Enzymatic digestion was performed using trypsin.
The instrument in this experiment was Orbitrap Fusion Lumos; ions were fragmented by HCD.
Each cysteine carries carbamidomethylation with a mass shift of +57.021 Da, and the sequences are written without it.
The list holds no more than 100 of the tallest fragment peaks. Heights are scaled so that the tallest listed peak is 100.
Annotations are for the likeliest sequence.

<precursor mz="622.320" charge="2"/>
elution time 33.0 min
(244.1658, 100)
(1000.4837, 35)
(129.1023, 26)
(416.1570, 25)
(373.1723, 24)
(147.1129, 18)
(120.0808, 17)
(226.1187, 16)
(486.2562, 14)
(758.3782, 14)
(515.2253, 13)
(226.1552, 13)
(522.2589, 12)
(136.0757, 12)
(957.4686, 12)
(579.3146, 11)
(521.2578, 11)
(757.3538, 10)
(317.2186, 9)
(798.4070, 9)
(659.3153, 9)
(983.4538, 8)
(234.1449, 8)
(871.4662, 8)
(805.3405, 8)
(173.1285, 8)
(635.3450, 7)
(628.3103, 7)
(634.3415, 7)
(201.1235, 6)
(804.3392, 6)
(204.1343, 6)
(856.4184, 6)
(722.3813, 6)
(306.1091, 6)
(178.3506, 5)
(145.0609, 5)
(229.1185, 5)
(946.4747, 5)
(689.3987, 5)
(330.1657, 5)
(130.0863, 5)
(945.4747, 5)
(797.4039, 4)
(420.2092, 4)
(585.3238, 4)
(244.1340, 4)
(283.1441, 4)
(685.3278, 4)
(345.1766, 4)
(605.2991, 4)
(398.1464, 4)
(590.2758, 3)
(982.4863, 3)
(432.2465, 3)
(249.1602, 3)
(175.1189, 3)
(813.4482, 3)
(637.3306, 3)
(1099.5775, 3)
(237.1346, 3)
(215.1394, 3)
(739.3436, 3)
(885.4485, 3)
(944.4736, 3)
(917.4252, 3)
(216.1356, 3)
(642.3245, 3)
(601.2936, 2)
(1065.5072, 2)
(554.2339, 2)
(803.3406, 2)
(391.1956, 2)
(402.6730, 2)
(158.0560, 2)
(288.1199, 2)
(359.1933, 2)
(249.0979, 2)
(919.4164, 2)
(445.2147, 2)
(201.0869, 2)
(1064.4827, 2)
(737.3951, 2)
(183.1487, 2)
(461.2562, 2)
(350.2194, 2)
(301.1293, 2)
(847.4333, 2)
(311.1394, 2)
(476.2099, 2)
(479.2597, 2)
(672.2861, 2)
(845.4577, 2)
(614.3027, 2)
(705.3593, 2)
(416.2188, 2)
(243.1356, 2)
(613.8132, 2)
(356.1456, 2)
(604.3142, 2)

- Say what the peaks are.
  [(147.1129, "y1 +K"), (244.1658, "y2 +P"), (359.1933, "y3 +D"), (522.2589, "y4 +Y"), (659.3153, "y5 +H"), (330.1657, "y5++"), (758.3782, "y6 +V"), (871.4662, "y7 +I"), (1099.5775, "y9 +VE"), (145.0609, "b1 +[+43.0058]-T"), (373.1723, "b3 +VE"), (486.2562, "b4 +I"), (585.3238, "b5 +V"), (722.3813, "b6 +H"), (885.4485, "b7 +Y"), (1000.4837, "b8 +D"), (129.1023, "y1-H2O"), (130.0863, "y1-NH3"), (226.1552, "y2-H2O"), (226.1187, "b2-H2O"), (216.1356, "a2"), (345.1766, "a3"), (613.8132, "p-NH3++"), (201.1235, "int VE-CO"), (215.1394, "int EI-CO"), (229.1185, "int VE"), (237.1346, "int VH"), (243.1356, "int EI"), (301.1293, "int HY"), (350.2194, "int IVH"), (416.1570, "int HYD"), (479.2597, "int EIVH"), (515.2253, "int VHYD"), (136.0757, "immonium Y")]

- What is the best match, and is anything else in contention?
  [+43.0058]-TVEIVHYDPK
Confidence: good
Lower-ranked matches: none found

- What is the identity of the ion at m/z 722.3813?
  You are looking at b6 at m/z 722.3813, which corresponds to the first 6 residues (TVEIVH), charge 1+.

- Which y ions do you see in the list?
  y1, y2, y3, y4, y5, y6, y7 and y9.